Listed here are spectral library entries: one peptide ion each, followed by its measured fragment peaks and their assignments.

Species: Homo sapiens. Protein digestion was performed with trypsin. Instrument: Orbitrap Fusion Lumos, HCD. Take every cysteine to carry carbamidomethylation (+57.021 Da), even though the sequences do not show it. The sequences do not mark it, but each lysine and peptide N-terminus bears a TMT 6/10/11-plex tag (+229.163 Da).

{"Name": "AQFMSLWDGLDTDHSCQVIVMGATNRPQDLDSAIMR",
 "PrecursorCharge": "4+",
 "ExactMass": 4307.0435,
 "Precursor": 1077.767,
 "data": [[110.0706, 36, "H immonium"], [159.0910, 28, "W immonium"], [175.1182, 31, "y1"], [178.3263, 39], [225.0979, 11, "internal-HS"], [230.1694, 21, "whole tag"], [289.1334, 13, "y2-NH3"], [301.2062, 17, "b1"], [429.2662, 24, "b2"], [576.3340, 25, "b3"], [577.3135, 100, "y5"], [707.3743, 37, "b4"], [708.3642, 10, "y12 2+"], [776.3933, 12, "b5-H2O"], [794.4065, 56, "b5"], [805.4230, 60, "y7"], [822.9099, 17, "y15 2+"], [861.4260, 17], [867.0882, 24, "y23 3+"], [867.4240, 41, "y23 3+ iso1"], [879.4941, 12, "a6"], [888.4288, 30, "y16 2+"], [889.4584, 21], [907.4918, 73, "b6"], [909.9323, 14], [923.9348, 19, "b14 2+"], [937.9657, 31, "y17 2+"], [938.9549, 11], [939.4526, 29], [967.4498, 16, "b15 2+"], [994.5052, 45, "y18 2+"], [1028.4811, 11], [1033.4657, 9], [1034.1693, 12, "y28 3+"], [1034.4921, 43], [1044.0405, 27, "y19 2+"], [1044.5409, 42, "y19 2+ iso1"], [1047.4689, 9, "b16 2+"], [1055.5092, 10], [1067.2443, 9], [1069.0114, 12], [1073.2341, 10], [1073.5137, 64, "parent-NH3 4+"], [1073.7681, 75, "parent-NH3 4+ iso1"], [1093.5668, 20, "b7"], [1108.0723, 22, "y20 2+"], [1111.5052, 20, "b17 2+"], [1145.5657, 34, "y10"], [1147.5454, 10], [1161.0273, 16, "b18 2+"], [1168.8868, 16], [1188.0859, 44, "y21 2+"], [1208.5948, 62, "b8"], [1217.5702, 9, "b19 2+"], [1231.6030, 67, "y22 2+"], [1244.9207, 15, "y33 3+"], [1265.6215, 15, "b9"], [1267.6095, 12], [1300.1335, 26, "y23 2+"], [1357.6359, 10, "y24 2+"], [1378.7002, 11, "b10"], [1408.6669, 15], [1466.1854, 15], [1493.7264, 17, "b11"]]}
Confidence in the match: firm

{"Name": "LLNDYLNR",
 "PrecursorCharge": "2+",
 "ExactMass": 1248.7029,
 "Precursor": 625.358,
 "data": [[110.0712, 12], [120.0808, 8], [136.0756, 22, "Y immonium"], [157.1333, 10], [158.0925, 7, "y1-NH3"], [159.1124, 6], [173.1495, 7], [175.1190, 30, "y1"], [175.1563, 8], [178.3260, 33], [188.1595, 6], [201.1237, 9], [229.1183, 9], [230.1704, 100, "whole tag"], [272.1358, 12, "y2-NH3"], [287.1923, 9], [300.1560, 20], [303.2221, 19], [315.2601, 12, "a1"], [328.1876, 7], [331.2185, 36], [343.2553, 18, "b1"], [360.1575, 6], [376.2762, 28], [384.1884, 7], [386.2617, 7], [399.2238, 6], [413.2404, 9], [447.3130, 14], [456.3385, 10, "b2"], [483.2582, 6], [543.3378, 11], [560.3972, 28], [565.3095, 48, "y4"], [570.3835, 6, "b3"], [575.8308, 8], [588.2958, 5], [603.3663, 14], [616.3716, 17], [616.8475, 13, "parent-NH3 2+"], [670.3190, 9], [675.4236, 9], [685.4071, 63, "b4"], [687.3430, 8], [690.3660, 25], [707.4296, 11], [741.9398, 6], [773.3782, 24], [794.3827, 7, "y6"], [803.4418, 6], [820.4885, 9], [822.4856, 8], [848.4718, 24, "b5"], [858.4624, 6], [875.4011, 9], [886.4568, 9], [907.4645, 19, "y7"], [919.5415, 58], [961.5497, 12, "b6"], [1020.5631, 14], [1075.5836, 12], [1092.5935, 31], [1093.5995, 36], [1094.6140, 51]]}
Confidence in the match: firm

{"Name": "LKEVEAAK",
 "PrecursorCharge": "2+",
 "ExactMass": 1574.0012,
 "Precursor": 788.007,
 "data": [[136.0753, 4], [148.8214, 7], [148.8338, 21], [155.1249, 7], [156.1229, 9], [157.1317, 6], [171.6442, 5], [173.1504, 8], [175.1562, 8], [175.1961, 5], [178.0528, 20], [178.3291, 37], [228.9863, 5], [230.1695, 100, "whole tag"], [315.2599, 10, "a1"], [343.2565, 12, "b1"], [376.2747, 35, "y1"], [447.3123, 17, "y2"], [518.3491, 29, "y3"], [525.2960, 6], [587.8008, 6], [609.3760, 6], [616.8811, 14, "y7 2+"], [647.3881, 16, "y4"], [672.5119, 6, "a2"], [673.4334, 11], [694.4490, 6], [700.5110, 15, "b2"], [700.9364, 7], [709.9382, 9], [710.4385, 14], [746.4664, 13, "y5"], [778.9938, 8, "parent-H2O 2+"], [779.4543, 7], [801.5654, 13, "a3"], [829.5518, 28, "b3"], [875.5106, 13, "y6"], [928.6160, 14, "b4"], [971.5812, 8], [973.5764, 8], [1057.6675, 41, "b5"], [1100.7119, 8, "a6"], [1102.6278, 6], [1103.6073, 14], [1128.6965, 22, "b6"], [1199.7439, 23, "b7"], [1217.7516, 13], [1232.7614, 17, "y7"], [1345.8444, 20], [1400.8466, 8], [1402.8280, 8], [1416.8948, 8], [1417.8766, 68], [1418.8782, 82], [1419.8842, 91], [1563.5577, 6]]}
Confidence in the match: firm